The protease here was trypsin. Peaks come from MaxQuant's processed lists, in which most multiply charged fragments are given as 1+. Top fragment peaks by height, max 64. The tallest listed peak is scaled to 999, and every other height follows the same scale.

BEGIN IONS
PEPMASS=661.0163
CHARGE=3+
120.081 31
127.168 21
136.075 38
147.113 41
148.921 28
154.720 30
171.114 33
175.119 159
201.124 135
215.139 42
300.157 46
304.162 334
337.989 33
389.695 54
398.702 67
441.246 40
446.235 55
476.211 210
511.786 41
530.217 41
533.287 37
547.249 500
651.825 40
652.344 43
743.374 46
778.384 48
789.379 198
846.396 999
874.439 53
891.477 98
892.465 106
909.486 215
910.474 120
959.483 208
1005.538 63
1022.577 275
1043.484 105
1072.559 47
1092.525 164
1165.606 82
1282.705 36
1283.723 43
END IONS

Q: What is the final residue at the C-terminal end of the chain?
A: R (arginine).

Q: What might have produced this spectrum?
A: QLTHQSTLLLGELAGDER, high

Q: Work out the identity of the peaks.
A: y1 +R = 175.12 | y2 +E = 304.16 | y4 +GD = 476.21 | y5 +A = 547.25 | y7 +EL = 789.38 | y8 +G = 846.40 | y9 +L = 959.48 | y10 +L = 1072.56 | b7^2 = 398.70 | b8 +L = 909.49 | b9 +L = 1022.58 | b9^2 = 511.79 | y5-NH3 = 530.22 | b7-H2O = 778.38 | b7-H2O^2 = 389.70 | b8-H2O = 891.48 | b8-H2O^2 = 446.24 | b9-NH3 = 1005.54 | int(LG) = 171.11 | int(LT) = 215.14 | int(LGE) = 300.16

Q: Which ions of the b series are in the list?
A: b7, b8 and b9.